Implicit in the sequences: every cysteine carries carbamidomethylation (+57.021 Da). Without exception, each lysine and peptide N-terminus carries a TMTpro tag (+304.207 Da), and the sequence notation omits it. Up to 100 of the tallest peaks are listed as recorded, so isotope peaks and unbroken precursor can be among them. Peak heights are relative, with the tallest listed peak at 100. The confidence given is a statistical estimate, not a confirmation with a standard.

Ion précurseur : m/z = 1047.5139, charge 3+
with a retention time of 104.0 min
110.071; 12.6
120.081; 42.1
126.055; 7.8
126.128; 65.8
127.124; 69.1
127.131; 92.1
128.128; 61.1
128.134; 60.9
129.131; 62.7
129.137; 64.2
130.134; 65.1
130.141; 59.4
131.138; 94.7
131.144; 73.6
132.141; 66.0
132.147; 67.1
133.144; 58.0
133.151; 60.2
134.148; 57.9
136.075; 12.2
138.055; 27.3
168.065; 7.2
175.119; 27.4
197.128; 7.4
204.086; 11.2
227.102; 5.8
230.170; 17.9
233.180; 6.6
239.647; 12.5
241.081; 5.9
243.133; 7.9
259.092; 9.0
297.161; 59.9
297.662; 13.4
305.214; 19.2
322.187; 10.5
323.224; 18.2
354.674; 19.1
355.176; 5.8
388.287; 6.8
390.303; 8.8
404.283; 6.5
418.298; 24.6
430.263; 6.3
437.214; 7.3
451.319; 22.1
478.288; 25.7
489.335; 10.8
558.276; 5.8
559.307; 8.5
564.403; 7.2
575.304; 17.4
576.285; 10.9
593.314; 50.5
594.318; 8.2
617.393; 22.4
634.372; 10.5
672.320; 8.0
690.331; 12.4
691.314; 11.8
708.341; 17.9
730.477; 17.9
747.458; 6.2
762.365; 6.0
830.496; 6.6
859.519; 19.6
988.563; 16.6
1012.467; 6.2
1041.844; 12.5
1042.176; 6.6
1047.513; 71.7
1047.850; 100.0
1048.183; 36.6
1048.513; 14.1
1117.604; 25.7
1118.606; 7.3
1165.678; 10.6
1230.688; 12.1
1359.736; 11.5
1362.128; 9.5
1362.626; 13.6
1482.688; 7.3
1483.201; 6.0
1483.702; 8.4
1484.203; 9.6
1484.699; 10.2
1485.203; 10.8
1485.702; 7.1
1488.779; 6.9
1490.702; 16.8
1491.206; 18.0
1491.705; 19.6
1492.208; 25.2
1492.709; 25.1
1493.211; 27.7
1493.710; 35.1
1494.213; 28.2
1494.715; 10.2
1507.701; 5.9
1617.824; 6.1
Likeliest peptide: IAQLEEELEEEQSNMELLN(+0.98)DRFR (0.99)
Formula: C127[13C]7H215N33[15N]2O49S | Precursor mass error: -3.4 ppm | Matched intensity: 79% | Cleavages seen: 16 of 22 | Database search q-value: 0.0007 | Protein: Myosin-10 (MYH10, P35580) | Residues: 1738-1760 | Taxon: Homo sapiens
Assigned peaks: imm. F 120.081; tag reporter 126.128; tag reporter 127.124; tag reporter 127.131; tag reporter 128.128; tag reporter 128.134; tag reporter 129.131; tag reporter 129.137; tag reporter 130.134; tag reporter 130.141; tag reporter 131.138; tag reporter 131.144; tag reporter 132.141; tag reporter 132.147; tag reporter 133.144; tag reporter 133.151; tag reporter 134.148; y1 175.119; y3(2+) 239.647; int. EE-18 241.081; int. LE 243.133; int. EE 259.092; y4(2+) 297.161; y4(2+) 13C 297.662; tag ion 305.214; y2 322.187; y5(2+) 354.674; y5(2+) 13C 355.176; a1 390.303; b1 418.298; y3 478.288; b2 489.335; y4-18 575.304; y4-17 576.285; y4 593.314; y4 13C 594.318; b3 617.393; y5-18 690.331; y5-17 691.314; y5 708.341; b4 730.477; y12(2+) 762.365; b5 859.519; b6 988.563; y16(2+) 1012.467; p-17(3+) 1041.844; p-17(3+) 13C 1042.176; p(3+) 1047.513; p(3+) 13C 1047.850; p(3+) 13C2 1048.183; p(3+) 13C3 1048.513; b7 1117.604; b7 13C 1118.606; b8 1230.688; b9 1359.736; y22(2+) 1362.128; y22(2+) 13C 1362.626; b10 1488.779; b11 1617.824

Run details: Sampled organism(s): Homo sapiens. The proteins underwent trypsin digestion. Fragmentation by HCD; spectra measured on Orbitrap Exploris 480.